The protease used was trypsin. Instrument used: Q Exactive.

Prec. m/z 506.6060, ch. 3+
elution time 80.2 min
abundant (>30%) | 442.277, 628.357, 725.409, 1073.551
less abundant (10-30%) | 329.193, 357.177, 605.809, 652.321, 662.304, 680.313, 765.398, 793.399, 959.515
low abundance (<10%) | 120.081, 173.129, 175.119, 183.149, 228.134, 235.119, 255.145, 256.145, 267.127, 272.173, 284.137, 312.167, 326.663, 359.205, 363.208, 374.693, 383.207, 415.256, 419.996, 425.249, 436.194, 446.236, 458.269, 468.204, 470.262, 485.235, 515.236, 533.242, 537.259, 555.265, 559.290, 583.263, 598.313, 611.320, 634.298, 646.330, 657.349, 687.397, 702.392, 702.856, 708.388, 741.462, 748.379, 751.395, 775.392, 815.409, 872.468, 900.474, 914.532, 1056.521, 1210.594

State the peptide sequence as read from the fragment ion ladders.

At charge 3+, a precursor m/z of 506.6060 gives a neutral mass of 1516.796 Da.

y ladder, starting at 19.018 for water plus a proton, read from the C-terminus:
y1 175.119: +156.101 = R
y2 272.173: +97.054 = P
y3 329.193: +57.020 = G
y4 442.277: +113.084 = L/I
y5 628.357: +186.080 = W
y6 725.409: +97.052 = P
y8 959.515: +234.106 = possibly A + Y, or F + S, or H + P (order not shown)
y9 1073.551: +114.036 = N
Remainder from the last y ion to MH+: 444.25 = a gap (residues unknown)

b-ion ladder, read starting at the N-terminus, from a single proton (1.007):
b? 646.330: +645.323 = a gap (residues unknown)
b? 793.399: +147.069 = F

Across the two ladders, b 646.330 to the complement of y 959.515: 87.03 = S

Sequence with mass gaps: {444.25}NSFPWLGPR. Leu and Ile weigh the same, so both are written L.

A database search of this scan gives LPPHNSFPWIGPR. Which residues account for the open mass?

The gap of 444.25 is LPPH, calculated 444.249.
Total: 1516.794 Da calculated, 1516.796 Da from the precursor.

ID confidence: 0.99
Peak assignments:
175.12 → y1
272.17 → y2
329.19 → y3
442.28 → y4
628.36 → y5
725.41 → y6
363.21 → y6²⁺
959.52 → y8
1073.55 → y9
605.81 → y10²⁺
702.86 → y12²⁺
646.33 → b6
793.40 → b7
255.15 → y2-NH3
312.17 → y3-NH3
425.25 → y4-NH3
708.39 → y6-NH3
1056.52 → y9-NH3
775.39 → b7-H2O
183.15 → a2
235.12 → int(PH)
256.15 → int(PW-CO)
284.14 → int(PW)
436.19 → int(PHNS)
583.26 → int(PHNSF)
680.31 → int(PPHNSF)
120.08 → imm. F